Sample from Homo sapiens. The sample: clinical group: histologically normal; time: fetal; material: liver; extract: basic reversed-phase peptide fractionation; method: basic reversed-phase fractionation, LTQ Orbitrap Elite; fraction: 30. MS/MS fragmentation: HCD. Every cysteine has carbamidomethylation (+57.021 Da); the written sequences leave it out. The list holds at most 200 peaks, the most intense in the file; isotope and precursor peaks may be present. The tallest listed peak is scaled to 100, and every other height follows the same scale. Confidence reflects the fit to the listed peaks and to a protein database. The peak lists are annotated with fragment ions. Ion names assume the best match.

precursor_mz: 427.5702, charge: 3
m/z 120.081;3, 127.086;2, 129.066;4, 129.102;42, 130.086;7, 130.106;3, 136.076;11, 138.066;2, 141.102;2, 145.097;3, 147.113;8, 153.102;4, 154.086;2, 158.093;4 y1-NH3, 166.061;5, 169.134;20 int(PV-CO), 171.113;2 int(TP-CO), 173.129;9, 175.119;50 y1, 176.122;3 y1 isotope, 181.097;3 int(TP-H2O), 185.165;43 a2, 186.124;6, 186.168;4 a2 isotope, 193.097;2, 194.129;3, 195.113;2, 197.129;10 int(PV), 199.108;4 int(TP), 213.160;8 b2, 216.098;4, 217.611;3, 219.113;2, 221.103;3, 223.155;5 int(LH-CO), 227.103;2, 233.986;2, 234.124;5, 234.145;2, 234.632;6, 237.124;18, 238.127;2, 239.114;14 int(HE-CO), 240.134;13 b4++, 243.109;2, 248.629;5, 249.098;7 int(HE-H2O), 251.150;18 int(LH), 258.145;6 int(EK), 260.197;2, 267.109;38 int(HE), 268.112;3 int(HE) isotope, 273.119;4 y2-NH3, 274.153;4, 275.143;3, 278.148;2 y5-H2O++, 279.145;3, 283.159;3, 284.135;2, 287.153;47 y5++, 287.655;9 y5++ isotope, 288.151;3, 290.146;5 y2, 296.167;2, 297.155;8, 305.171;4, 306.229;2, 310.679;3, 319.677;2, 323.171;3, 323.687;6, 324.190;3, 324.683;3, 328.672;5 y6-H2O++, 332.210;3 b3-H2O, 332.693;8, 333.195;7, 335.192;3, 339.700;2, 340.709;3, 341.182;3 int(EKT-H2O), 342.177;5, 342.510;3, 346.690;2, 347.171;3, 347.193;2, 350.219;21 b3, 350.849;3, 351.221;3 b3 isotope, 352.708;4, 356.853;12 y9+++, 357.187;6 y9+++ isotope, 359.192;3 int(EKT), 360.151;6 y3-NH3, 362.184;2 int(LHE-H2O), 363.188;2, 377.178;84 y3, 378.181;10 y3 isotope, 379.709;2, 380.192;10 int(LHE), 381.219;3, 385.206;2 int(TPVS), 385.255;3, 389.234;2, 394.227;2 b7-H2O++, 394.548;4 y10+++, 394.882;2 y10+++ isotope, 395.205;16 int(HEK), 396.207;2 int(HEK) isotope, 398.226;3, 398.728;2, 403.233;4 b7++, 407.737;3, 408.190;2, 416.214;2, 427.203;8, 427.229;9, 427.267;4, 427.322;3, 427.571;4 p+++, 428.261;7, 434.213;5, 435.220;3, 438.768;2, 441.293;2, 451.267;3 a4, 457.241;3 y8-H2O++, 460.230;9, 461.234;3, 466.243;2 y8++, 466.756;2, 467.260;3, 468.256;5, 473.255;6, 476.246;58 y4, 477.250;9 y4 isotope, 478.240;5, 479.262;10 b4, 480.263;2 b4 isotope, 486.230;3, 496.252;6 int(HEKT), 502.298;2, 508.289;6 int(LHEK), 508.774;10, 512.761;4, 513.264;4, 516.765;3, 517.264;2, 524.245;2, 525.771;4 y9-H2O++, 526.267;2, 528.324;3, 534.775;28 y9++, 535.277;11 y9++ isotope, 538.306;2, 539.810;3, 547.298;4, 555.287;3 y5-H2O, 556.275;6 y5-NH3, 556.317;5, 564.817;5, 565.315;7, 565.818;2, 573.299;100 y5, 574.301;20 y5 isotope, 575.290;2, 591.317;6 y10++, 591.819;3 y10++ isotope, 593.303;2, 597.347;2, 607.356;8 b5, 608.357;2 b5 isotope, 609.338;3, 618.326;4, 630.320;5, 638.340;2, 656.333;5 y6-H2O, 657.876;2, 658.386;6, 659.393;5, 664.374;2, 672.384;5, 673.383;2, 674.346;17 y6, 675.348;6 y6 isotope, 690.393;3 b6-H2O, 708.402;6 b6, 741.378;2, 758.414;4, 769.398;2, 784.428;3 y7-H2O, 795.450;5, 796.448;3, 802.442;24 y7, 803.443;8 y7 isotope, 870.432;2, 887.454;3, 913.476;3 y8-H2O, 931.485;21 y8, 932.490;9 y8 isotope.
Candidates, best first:
#1 VLHEKTPVSDR	confident, 99%
PTMs: none
Calculated monoisotopic mass: 1279.6884 Da
Mass error: +0.3 ppm
From protein: Albumin (ALB, P02768)
Residues: 486-496
Order not fixed by the main ion series: none